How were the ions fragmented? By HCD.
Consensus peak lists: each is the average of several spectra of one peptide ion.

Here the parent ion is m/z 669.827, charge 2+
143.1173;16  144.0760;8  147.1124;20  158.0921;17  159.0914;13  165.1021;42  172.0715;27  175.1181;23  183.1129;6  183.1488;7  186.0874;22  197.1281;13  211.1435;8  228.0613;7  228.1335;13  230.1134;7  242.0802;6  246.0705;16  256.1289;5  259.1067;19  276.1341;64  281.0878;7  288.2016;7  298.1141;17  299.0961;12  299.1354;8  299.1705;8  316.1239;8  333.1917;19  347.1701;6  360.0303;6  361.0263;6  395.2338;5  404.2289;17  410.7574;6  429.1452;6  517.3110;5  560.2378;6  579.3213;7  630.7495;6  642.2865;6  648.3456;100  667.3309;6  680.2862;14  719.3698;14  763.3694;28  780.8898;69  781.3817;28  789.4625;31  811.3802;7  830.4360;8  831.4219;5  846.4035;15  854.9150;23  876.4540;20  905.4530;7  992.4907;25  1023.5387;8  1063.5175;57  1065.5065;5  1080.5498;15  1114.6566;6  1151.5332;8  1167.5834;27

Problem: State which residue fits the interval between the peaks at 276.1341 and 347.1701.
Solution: The gap equals 71.0360 and corresponds to alanine (A), which has a residue mass of 71.0371.

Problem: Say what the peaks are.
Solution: y1 +K 147.1124, y2 +W 333.1917, y3 +A 404.2289, y4 +L 517.3110, y6 +SD 719.3698, y7 +W 905.4530, y8 +S 992.4907, y9 +A 1063.5175, b2 +FQ 276.1341, b3 +A 347.1701, b2-NH3 259.1067, W immonium 159.0914

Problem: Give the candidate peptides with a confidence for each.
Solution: FQASWSDLAWK
Conf.: near certain

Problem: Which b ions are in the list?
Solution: b2 and b3.

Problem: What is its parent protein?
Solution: Intermembrane phospholipid transporter YhdP (yhdP, P46474), residues 393 to 403.

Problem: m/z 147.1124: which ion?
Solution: It is y1 at m/z 147.1124: the last residue (K), charge 1+.